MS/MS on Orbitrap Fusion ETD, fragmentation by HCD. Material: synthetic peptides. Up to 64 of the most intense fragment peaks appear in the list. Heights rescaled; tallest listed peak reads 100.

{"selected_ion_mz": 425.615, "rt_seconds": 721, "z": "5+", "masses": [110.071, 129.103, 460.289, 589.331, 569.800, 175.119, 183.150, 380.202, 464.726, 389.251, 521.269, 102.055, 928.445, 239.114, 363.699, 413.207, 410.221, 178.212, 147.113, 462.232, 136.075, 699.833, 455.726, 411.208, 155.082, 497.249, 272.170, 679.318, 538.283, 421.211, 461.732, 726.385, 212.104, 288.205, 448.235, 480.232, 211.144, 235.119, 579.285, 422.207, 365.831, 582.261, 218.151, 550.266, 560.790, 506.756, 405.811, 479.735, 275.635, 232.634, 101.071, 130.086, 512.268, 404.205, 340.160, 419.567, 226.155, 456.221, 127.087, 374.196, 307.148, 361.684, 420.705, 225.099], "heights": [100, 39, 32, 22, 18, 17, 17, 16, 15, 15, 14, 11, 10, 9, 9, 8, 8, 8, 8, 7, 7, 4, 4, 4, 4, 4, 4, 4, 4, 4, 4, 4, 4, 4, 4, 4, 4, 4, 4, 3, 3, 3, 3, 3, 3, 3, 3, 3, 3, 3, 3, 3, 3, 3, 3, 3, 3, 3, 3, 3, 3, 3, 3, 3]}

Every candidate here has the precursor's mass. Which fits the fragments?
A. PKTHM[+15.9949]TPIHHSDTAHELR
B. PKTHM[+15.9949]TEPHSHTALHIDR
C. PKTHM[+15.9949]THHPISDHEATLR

PKTHM[+15.9949]THHPISDHEATLR (C). The b and y ions that match come to 11 for A, 4 for B and 16 for C.

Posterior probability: 98%
Fragment matches: 110.071 = H immonium; 460.289 = y4; 589.331 = y5; 569.800 = y10^2; 175.119 = y1; 183.150 = int. PI-CO; 380.202 = y10^3; 464.726 = y8^2; 389.251 = y3; 521.269 = y9^2; 102.055 = E immonium; 928.445 = y8; 239.114 = int. TH; 363.699 = y6^2; 413.207 = int. PISD; 699.833 = b12^2; 455.726 = y8-H2O^2; 421.211 = y7^2; 726.385 = y6; 288.205 = y2; 211.144 = int. PI; 235.119 = int. HP; 422.207 = parent-NH3^5; 550.266 = int. PISDH; 560.790 = y10-H2O^2; 232.634 = b4^2; 512.268 = y9-H2O^2; 226.155 = b2; 456.221 = y8-NH3^2